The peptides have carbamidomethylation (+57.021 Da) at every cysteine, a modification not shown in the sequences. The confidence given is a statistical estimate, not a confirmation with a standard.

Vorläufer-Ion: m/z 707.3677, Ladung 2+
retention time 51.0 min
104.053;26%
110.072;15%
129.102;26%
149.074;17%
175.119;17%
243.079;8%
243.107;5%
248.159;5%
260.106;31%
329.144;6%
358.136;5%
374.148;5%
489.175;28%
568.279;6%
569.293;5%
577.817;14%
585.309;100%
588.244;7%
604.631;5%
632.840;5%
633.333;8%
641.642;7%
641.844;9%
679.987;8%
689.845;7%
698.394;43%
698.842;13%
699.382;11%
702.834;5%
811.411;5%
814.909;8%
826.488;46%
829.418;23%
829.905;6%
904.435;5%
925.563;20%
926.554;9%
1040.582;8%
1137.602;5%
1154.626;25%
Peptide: MQNDVKLPQGQR
Certainty: 99%
Modifications: none | Monoisotopic mass: 1412.7194 Da | Error: +1.0 ppm | Explained intensity: 75% | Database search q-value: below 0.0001 | Protein match: Mitochondrial dicarboxylate carrier (SLC25A10, Q9UBX3) | Taxon: Homo sapiens | Precursor neutral mass: 1412.721 Da | Residues whose order the peaks leave open: P8-Q11
Peak assignments: 585.309 is y5 | 826.488 is y7 | 698.394 is y6 | 260.106 is b2 | 489.175 is b4 | 104.053 is immonium M | 1154.626 is y10 | 829.418 is b7 | 925.563 is y8 | 175.119 is y1 | 577.817 is y10²⁺ | 641.844 is y11²⁺ | 633.333 is y11-NH3²⁺ | 243.079 is b2-NH3 | 1040.582 is y9 | 588.244 is b5 | 568.279 is y5-NH3 | 329.144 is int. NDV | 374.148 is b3 | 811.411 is b7-H2O | 1137.602 is y10-NH3 | 358.136 is int. QND | 243.107 is int. QN | 632.840 is y11-H2O²⁺

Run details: The study's record names Homo sapiens and Mus musculus. Proteolytic enzyme: trypsin. The peptides were measured on Q Exactive.